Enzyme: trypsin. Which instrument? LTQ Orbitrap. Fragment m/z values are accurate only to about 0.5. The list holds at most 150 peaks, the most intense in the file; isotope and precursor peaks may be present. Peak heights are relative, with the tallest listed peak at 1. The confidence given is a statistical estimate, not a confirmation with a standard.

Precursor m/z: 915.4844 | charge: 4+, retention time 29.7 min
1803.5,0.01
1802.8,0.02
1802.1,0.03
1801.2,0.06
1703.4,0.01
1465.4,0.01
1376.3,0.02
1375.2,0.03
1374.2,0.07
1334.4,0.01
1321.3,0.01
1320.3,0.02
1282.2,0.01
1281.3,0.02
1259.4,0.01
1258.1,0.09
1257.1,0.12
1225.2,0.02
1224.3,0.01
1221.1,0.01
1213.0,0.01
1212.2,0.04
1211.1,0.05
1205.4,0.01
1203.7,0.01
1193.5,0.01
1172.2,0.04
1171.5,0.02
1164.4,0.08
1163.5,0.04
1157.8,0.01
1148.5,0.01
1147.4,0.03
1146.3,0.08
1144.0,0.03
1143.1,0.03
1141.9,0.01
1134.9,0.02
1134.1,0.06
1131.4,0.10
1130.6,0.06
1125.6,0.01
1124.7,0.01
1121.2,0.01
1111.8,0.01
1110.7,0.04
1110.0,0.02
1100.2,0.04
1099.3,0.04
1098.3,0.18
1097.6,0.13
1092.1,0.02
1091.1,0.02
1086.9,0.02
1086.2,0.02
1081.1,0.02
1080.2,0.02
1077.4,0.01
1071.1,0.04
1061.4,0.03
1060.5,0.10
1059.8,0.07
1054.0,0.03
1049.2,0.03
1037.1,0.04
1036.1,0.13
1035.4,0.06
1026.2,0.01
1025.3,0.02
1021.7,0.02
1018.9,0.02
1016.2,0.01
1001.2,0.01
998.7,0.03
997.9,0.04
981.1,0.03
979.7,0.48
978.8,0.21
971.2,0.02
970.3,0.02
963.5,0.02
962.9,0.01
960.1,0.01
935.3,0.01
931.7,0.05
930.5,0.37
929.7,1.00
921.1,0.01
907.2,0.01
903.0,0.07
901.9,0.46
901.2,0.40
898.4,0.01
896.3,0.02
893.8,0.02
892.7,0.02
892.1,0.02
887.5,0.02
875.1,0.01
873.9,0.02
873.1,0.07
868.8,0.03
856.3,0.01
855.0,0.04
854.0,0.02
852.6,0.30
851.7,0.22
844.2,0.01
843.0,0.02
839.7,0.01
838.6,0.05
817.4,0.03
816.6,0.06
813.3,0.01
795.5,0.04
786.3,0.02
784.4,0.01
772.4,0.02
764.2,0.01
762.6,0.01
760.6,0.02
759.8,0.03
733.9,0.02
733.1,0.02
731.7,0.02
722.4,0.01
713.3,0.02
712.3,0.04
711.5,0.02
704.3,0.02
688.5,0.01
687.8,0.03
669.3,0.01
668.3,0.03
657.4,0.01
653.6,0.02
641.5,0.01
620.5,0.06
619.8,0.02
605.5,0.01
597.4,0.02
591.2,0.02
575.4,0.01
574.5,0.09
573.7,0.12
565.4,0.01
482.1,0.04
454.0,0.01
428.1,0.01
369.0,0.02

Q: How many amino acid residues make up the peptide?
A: A total of 34 residues.

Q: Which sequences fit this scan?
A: {"AVVVLDADDTVLYSQLVPEIKDEPNYDAALAALK": 0.99}

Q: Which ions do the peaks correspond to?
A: 573.7 -> y11 2+, 929.7 -> y17 2+, 978.8 -> y18 2+, 1143.1 -> y21 2+, 1281.3 -> y23 2+, 1097.6 -> y30 3+, 668.3 -> b7, 901.9 -> b17 2+, 1071.1 -> b20 2+, 1257.1 -> b23 2+, 669.3 -> b7 isotope